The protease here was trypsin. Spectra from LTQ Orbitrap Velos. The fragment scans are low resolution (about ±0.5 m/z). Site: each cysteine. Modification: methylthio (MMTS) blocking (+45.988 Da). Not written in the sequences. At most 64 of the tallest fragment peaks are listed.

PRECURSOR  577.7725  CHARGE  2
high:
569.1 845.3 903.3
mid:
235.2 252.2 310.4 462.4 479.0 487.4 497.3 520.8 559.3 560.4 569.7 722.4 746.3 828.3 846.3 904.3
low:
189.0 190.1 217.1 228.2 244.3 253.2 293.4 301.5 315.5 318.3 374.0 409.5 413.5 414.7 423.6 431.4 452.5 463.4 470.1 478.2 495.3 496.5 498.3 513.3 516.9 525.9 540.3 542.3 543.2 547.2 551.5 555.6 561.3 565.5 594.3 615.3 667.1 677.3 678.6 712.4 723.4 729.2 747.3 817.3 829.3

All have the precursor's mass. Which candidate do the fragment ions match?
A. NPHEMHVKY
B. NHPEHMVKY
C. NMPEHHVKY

Which one? B, NHPEHMVKY.

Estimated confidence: very high
Peak assignments:
m/z 310.4: y2
m/z 540.3: y4
m/z 677.3: y5
m/z 903.3: y7
m/z 520.8: y8(2+)
m/z 252.2: b2
m/z 478.2: b4
m/z 615.3: b5
m/z 746.3: b6
m/z 845.3: b7
m/z 423.6: b7(2+)
m/z 487.4: b8(2+)
m/z 235.2: b2-NH3
m/z 828.3: b7-NH3
m/z 569.1: prec-H2O(2+)
m/z 747.3: b6 M+1
m/z 829.3: b7-NH3 M+1
m/z 846.3: b7 M+1
m/z 904.3: y7 M+1